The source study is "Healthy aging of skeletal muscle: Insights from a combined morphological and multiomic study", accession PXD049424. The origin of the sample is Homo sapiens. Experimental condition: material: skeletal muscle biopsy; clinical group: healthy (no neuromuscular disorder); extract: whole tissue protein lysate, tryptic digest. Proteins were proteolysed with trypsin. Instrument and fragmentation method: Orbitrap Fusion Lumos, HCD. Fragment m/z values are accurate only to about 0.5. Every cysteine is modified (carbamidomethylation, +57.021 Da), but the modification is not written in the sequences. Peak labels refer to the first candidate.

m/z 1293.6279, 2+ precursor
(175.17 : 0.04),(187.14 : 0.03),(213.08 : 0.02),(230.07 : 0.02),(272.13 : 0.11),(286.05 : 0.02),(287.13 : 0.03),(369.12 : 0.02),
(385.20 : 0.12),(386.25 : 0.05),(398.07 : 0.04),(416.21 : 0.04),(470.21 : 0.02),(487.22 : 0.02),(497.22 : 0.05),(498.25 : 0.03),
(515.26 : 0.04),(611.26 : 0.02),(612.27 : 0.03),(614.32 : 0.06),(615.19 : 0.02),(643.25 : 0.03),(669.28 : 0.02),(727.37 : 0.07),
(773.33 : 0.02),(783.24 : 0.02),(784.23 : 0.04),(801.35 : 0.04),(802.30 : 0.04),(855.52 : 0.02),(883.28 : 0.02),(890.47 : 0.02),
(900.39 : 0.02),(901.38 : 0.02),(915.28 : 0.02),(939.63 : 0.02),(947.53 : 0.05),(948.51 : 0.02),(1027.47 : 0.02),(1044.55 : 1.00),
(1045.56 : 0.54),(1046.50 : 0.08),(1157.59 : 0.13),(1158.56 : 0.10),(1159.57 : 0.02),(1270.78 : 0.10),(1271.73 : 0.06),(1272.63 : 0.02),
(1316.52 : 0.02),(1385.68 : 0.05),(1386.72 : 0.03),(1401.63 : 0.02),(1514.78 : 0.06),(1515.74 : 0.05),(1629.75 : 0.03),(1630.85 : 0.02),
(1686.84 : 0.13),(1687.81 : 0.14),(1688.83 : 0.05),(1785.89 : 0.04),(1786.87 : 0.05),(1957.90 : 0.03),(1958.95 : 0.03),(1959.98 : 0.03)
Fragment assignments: y_1 = 175.17, b_3-NH3 = 213.08, b_3 = 230.07, y_2 = 272.13, b_4 = 287.13, y_3 = 385.20, y_3 iso1 = 386.25, b_5-H2O = 398.07, b_5 = 416.21, a_6 = 487.22, b_6-H2O = 497.22, b_6 = 515.26, b_7-H2O = 611.26, b_7-NH3 = 612.27, y_5 = 614.32, y_5 iso1 = 615.19, b_8-NH3 = 669.28, y_6 = 727.37, a_9 = 773.33, b_9-H2O = 783.24, b_9-NH3 = 784.23, b_9 = 801.35, b_10-NH3 = 883.28, y_7 = 890.47, b_10 = 900.39, y_8 = 947.53, y_8 iso1 = 948.51, y_9 = 1044.55, y_9 iso1 = 1045.56, y_10 = 1157.59, y_10 iso1 = 1158.56, y_11 = 1270.78, y_11 iso1 = 1271.73, b_14 = 1316.52, y_12 = 1385.68, y_12 iso1 = 1386.72, a_15 = 1401.63, y_13 = 1514.78, y_13 iso1 = 1515.74, y_14 = 1629.75, y_14 iso1 = 1630.85, y_15 = 1686.84, y_15 iso1 = 1687.81, y_16 = 1785.89, y_16 iso1 = 1786.87, y_18 = 1957.90, y_18 iso1 = 1958.95
Proposed sequence: TGAGEVNGDVGDEDLLPGYLNDIPR
Chance of being right: 90%
Alternatives: nothing close
Mods: none; Formula: C110H172N30O42; Calculated monoisotopic mass: 2585.2245 Da; Error: +6.5 ppm; Share of listed intensity explained: 88%; Bonds covered: 20 of 24; Protein: Kelch-like protein 41 (KLHL41, O60662); Position in protein: 273-297; Species: Homo sapiens; Order not shown by the fragments: T1-A3, G8-D9, N21-D22